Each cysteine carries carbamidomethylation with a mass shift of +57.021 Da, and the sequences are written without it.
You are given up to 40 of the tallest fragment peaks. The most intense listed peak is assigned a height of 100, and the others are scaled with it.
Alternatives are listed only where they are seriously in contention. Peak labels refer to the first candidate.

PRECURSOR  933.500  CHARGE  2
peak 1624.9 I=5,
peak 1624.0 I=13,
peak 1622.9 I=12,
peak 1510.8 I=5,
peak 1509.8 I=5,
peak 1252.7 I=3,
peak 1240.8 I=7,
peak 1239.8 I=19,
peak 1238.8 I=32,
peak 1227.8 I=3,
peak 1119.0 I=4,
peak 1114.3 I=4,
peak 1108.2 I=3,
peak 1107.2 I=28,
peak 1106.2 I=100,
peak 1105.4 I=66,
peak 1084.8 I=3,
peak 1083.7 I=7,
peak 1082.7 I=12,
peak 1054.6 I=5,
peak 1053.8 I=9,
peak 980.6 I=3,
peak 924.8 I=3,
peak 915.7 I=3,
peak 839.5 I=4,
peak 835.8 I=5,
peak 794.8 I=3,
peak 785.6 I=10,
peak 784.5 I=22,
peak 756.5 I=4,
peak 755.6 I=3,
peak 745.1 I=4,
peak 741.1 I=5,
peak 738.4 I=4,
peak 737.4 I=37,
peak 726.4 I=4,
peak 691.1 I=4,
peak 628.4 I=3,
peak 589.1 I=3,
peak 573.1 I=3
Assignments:
1082.7,y11
1252.7,y13 +AV
784.5,b8
980.6,b10 +PV
1509.8,b16
756.5,a8
1622.9,y17 or b17
924.8,prec-18(2+)
785.6,b8 13C
1083.7,y11 13C
1510.8,b16 13C
Candidates: {"RSGLAEAVPVGGSQAELPK": "strong"}
Molecular formula: C80H136N24O27
Calculated mass: 1865.0007 Da
Explained intensity: 18%
Bond coverage: 4 of 18
Protein: Uncharacterized protein (CHLRE_09g396800v5, A0A2K3DD56)
Taxon: Chlamydomonas reinhardtii
Order not shown by the fragments: R1-E6, A7-V8, P9-V10, G11-E16, L17-K19

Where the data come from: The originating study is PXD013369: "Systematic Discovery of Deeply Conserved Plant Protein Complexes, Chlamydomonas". Origin (species): Chlamydomonas reinhardtii. Enzyme used for proteolysis: trypsin. MS2 resolution: low (0.5 m/z tolerance).